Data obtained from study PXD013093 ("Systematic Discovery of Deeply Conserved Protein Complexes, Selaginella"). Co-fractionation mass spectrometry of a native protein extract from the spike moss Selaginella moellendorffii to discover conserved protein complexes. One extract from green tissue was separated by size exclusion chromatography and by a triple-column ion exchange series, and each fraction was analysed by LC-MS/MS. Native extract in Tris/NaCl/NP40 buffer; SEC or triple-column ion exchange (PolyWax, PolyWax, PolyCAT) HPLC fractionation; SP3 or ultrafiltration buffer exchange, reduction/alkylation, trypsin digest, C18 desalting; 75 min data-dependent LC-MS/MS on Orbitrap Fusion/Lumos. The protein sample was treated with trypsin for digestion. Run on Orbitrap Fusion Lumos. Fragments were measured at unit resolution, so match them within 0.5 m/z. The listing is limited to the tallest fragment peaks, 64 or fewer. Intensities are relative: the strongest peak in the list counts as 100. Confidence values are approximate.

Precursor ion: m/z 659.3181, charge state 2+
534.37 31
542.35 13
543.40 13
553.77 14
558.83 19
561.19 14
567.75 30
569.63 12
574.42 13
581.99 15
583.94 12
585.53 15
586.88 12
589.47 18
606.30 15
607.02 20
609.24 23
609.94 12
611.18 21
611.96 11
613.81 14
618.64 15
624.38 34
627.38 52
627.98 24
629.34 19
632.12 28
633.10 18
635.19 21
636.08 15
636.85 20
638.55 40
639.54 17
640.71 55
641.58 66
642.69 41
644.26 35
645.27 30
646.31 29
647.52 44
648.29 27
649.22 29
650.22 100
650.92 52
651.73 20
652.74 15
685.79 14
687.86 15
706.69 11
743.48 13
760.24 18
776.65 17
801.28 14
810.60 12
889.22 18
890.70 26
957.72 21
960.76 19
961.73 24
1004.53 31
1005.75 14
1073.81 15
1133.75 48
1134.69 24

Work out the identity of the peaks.
ion	m/z
prec-H2O(2+)	650.22
y(9)	1133.75
b(6)-H2O	638.55
y(8)	1004.53
y(4)	534.37
y(9)(2+)	567.75
y(7)	890.70
y(9)+i	1134.69
b(6)-H2O+i	639.54
b(5)	543.40

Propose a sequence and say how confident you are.
AIENDIQEETR [95%]

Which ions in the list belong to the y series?
y4, y7, y8 and y9.

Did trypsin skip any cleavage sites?
Missed sites: 0.